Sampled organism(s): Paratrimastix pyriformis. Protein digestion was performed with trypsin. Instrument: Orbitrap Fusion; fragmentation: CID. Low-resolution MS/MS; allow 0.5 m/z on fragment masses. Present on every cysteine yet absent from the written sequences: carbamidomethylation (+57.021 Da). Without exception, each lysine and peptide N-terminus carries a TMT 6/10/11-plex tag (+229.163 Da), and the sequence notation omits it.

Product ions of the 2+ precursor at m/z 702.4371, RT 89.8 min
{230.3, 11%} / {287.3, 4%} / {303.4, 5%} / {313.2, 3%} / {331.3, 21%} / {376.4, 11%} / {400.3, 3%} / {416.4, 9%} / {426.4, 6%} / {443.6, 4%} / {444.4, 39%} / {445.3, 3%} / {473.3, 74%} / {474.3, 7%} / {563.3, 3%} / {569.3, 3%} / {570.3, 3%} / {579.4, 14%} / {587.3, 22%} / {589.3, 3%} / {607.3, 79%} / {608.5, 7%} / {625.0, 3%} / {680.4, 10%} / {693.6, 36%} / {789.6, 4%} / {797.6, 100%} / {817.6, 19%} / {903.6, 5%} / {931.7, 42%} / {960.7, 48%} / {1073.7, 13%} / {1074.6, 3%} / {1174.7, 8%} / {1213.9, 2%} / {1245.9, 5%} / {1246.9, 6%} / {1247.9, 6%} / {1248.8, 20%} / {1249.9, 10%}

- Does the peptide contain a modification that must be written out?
  No, there is none to report.

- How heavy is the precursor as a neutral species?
  In daltons, 1402.860, from (m/z − 1.00728) × 2.

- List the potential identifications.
  TIYPINPK [0.99]

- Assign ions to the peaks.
  a1 = 303.4; b1 = 331.3; y1 = 376.4; a2 = 416.4; b2-18 = 426.4; b2 = 444.4; b2+i = 445.3; y2 = 473.3; y2+i = 474.3; y3-18 = 569.3; y3-17 = 570.3; a3 = 579.4; y3 = 587.3; b3-18 = 589.3; b3 = 607.3; b3+i = 608.5; p-18(2+) = 693.6; a5 = 789.6; y5 = 797.6; b5 = 817.6; a6 = 903.6; b6 = 931.7; y6 = 960.7; y7 = 1073.7; y7+i = 1074.6

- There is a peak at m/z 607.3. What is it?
  The peak at m/z 607.3 belongs to b3, i.e. the first 3 residues (TIY), charge 1+.

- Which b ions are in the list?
  b1, b2, b3, b5 and b6.

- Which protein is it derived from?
  Acetyl-CoA synthetase (PAPYR_6378, A0ABQ8UIG0), residues 42 to 49.

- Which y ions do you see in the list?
  y1, y2, y3, y5, y6 and y7.